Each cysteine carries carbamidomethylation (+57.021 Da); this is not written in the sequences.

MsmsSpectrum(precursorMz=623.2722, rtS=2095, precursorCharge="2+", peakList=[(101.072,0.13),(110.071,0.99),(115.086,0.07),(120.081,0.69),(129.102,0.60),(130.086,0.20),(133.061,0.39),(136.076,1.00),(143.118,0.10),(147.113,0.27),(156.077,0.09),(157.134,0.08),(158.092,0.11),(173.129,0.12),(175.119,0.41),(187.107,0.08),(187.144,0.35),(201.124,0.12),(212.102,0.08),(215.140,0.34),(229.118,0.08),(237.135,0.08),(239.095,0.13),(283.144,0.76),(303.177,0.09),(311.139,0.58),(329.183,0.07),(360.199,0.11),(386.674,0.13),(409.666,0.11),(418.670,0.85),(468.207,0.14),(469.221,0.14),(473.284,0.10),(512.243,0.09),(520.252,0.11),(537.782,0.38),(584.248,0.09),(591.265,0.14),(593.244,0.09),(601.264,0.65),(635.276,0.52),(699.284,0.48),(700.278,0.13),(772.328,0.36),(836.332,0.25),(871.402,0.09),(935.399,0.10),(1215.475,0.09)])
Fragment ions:
136.08: imm Y
110.07: imm H
418.67: y6 2+
283.14: a2
120.08: imm F
311.14: b2
635.28: y5-CH4SO
699.28: y5
175.12: y1
836.33: y6
469.22: y3
468.21: y7 2+
386.67: y6-CH4SO 2+
409.67: y6-H2O 2+
520.25: y4-CH4SO
158.09: y1-NH3
935.40: y7
584.25: y4
871.40: y7-CH4SO
237.14: internal VH
Peptide call: FYVHN[+0.9840]DM[+15.9949]FR, 99%
Mods: deamidation on N5 and oxidation on M7 | Formula: C57H76N14O16S | Calculated mass: 1244.5284 Da | Explained intensity: 58% | From protein: Ras GTPase-activating protein-binding protein 2 (G3bp2, P97379) | Location: 124-132 | Taxon: Mus musculus | Observed mass: 1244.530 Da | Order not fixed by the main ion series: F1-Y2, M7-F8

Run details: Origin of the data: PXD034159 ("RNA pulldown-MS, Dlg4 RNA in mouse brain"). Species of origin: Mus musculus. Sample details: material: brain lysate; extract: RNA pulldown eluate (biotin elution). The enzyme used for digestion was trypsin. Spectra were acquired on Q Exactive HF.